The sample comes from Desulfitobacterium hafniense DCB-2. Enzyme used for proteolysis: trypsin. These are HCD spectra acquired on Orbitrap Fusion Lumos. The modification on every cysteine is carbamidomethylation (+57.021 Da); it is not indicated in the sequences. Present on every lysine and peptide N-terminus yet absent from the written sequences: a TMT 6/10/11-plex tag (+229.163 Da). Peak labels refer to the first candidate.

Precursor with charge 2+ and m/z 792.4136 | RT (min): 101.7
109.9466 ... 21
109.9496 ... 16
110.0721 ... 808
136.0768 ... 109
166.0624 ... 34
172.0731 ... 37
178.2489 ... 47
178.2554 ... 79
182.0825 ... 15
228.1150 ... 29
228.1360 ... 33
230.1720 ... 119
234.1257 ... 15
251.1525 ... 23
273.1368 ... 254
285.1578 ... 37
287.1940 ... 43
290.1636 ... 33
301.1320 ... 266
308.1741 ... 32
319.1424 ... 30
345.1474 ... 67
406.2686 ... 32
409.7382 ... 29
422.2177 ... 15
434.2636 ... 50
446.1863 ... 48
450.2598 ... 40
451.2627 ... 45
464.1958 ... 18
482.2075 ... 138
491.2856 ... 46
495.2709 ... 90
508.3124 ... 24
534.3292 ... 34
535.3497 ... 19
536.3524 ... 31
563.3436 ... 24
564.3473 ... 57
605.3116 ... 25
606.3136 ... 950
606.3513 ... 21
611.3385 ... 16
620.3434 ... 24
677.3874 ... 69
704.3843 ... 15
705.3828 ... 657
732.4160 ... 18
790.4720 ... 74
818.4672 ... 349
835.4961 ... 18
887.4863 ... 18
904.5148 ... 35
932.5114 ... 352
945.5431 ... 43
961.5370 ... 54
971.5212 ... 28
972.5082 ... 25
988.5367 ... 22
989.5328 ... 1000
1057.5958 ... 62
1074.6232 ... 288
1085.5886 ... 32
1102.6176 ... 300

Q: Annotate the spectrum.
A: 182.0825 (y1 +Y), 345.1474 (y2 +Y), 482.2075 (y3 +H), 287.1940 (b1 +G), 434.2636 (b2 +F), 491.2856 (b3 +G), 606.3136 (b4 +D), 705.3828 (b5 +V), 818.4672 (b6 +I), 932.5114 (b7 +N), 989.5328 (b8 +G), 1102.6176 (b9 +I), 620.3434 (b10^2 +H), 464.1958 (y3-18), 971.5212 (b8-18), 972.5082 (b8-17), 1085.5886 (b9-17), 611.3385 (b10-18^2), 406.2686 (a2), 677.3874 (a5), 790.4720 (a6), 904.5148 (a7), 961.5370 (a8), 1074.6232 (a9), 172.0731 (int NG), 228.1360 (int IN), 251.1525 (int IH), 273.1368 (int HY-28), 285.1578 (int ING), 301.1320 (int HY), 308.1741 (int GIH), 422.2177 (int NGIH), 110.0721 (imm(H)), 136.0768 (imm(Y)), 230.1720 (intact tag)

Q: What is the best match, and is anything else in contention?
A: GFGDVINGIHYY (confidence 99%)

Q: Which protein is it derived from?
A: Superfamily I DNA/RNA helicase (Dhaf_0634, B8FV53), residues 752 to 763.

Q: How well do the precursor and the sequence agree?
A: Compared with the calculated m/z (792.4064), the error amounts to +9.1 ppm.